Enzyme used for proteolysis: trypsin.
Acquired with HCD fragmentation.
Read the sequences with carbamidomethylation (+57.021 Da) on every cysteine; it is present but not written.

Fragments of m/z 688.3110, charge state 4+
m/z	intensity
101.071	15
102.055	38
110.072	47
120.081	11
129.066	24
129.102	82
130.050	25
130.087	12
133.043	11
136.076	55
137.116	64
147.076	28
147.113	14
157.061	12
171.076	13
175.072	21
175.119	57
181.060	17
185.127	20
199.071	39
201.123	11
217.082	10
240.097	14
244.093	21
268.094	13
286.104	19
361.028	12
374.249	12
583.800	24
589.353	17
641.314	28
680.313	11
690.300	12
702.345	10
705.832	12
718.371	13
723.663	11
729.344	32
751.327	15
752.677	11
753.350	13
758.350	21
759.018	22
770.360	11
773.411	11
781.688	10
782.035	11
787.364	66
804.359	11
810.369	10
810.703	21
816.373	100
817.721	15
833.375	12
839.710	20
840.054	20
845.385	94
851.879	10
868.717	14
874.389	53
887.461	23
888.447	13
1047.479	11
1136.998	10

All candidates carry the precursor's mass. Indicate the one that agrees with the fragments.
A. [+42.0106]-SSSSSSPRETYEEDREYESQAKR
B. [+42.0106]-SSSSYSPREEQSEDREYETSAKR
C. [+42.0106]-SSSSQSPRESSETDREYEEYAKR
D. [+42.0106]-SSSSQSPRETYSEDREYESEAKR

[+42.0106]-SSSSSSPRETYEEDREYESQAKR, labeled A. Matching the b and y ions to the spectrum gives 15 for A, 8 for B, 8 for C and 8 for D.

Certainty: firm
Fragment annotation:
816.373 → y20+++
845.385 → y21+++
787.364 → y19+++
175.119 → y1
136.076 → Imm-Y
874.389 → y22+++
199.071 → b2-H2O
102.055 → a1
729.344 → y17+++
147.076 → internal SS-CO
641.314 → y10++
130.050 → b1
583.800 → y9++
175.072 → internal SS
758.350 → y18+++
286.104 → b3-H2O
101.071 → Imm-Q
705.832 → y11++
157.061 → internal SS-H2O
374.249 → y3
770.360 → y12++
851.879 → y13++
217.082 → b2